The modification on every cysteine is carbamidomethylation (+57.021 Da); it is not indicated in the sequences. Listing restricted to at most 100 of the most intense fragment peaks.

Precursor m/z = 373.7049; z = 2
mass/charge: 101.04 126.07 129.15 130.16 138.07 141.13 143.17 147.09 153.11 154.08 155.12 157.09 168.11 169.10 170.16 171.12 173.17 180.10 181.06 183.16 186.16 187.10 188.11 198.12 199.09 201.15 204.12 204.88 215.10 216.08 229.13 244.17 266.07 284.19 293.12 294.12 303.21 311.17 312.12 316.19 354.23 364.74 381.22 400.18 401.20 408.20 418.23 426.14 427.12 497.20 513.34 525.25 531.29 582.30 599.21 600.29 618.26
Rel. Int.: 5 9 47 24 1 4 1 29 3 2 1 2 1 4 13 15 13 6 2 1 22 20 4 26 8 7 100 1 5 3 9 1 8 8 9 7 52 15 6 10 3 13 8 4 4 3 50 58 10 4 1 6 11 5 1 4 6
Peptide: QSIDVGK
Confidence in the match: 0.99
Elemental formula: C31H55N9O12; Calculated monoisotopic mass: 745.3970 Da; Error: -2.4 ppm; Matched intensity: 68%; Cleavages seen: 6 of 6; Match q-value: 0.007; Observed mass: 745.395 Da
Interpreted peaks: 147.09 (y1); 204.12 (y2); 303.21 (y3); 418.23 (y4); 531.29 (y5); 266.07 (y5 2+); 618.26 (y6); 216.08 (b2); 129.15 (y1-H2O); 186.16 (y2-H2O); 400.18 (y4-H2O); 198.12 (b2-H2O); 311.17 (b3-H2O); 426.14 (b4-H2O); 525.25 (b5-H2O); 582.30 (b6-H2O); 101.04 (a1); 364.74 (precursor-H2O 2+); 427.12 (b4-H2O iso1)

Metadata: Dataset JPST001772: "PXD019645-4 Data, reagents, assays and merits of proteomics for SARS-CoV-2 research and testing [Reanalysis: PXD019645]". For digestion, trypsin was used. The instrument used was Orbitrap Fusion Lumos. Fragments were measured at unit resolution, so match them within 0.5 m/z.